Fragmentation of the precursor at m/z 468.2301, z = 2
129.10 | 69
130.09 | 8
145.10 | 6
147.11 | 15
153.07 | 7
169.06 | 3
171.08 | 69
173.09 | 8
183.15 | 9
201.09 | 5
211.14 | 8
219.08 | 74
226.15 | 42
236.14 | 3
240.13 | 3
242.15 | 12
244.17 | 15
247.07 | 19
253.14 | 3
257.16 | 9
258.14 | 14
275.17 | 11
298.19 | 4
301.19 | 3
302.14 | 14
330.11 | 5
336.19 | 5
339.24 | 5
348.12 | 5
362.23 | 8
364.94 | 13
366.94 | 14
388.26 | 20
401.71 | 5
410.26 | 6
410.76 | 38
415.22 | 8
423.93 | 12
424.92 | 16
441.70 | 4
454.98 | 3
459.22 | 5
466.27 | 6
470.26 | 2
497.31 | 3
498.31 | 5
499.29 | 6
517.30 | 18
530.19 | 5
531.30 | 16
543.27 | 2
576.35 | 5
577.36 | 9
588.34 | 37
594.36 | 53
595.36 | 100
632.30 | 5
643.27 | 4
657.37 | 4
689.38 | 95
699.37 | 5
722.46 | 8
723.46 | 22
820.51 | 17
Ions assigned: 147.11 is y1, 275.17 is y2, 388.26 is y3, 517.30 is y4, 588.34 is y5, 689.38 is y6, 247.07 is b2, 348.12 is b3, 129.10 is y1-18, 130.09 is y1-17, 257.16 is y2-18, 258.14 is y2-17, 499.29 is y4-18, 336.19 is y6-18^2, 401.71 is y7-18^2, 330.11 is b3-18, 530.19 is b5-18, 643.27 is b6-18, 219.08 is a2, 459.22 is precursor-18^2, 302.14 is int. TAE, 415.22 is int. TAEL
Leading candidate: DMTAELQK
Estimated confidence: 0.99
Chemical formula: C38H66N10O15S; Calculated monoisotopic mass: 934.4430 Da; Mass error: +2.8 ppm; Intensity explained: 44%; Protein's organism: Homo sapiens; Precursor neutral mass: 934.446 Da; Residues the ladder does not order: D1-M2
Probable second peptide in the scan: LPKPPVGPK/2 at m/z 466.80, with 211.14 is b2, 244.17 is y2, 301.19 is y3, 339.24 is b3, 497.31 is y5, 594.36 is y6, 722.46 is y7

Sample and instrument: Taxon: Homo sapiens. Peptide fragmentation: HCD.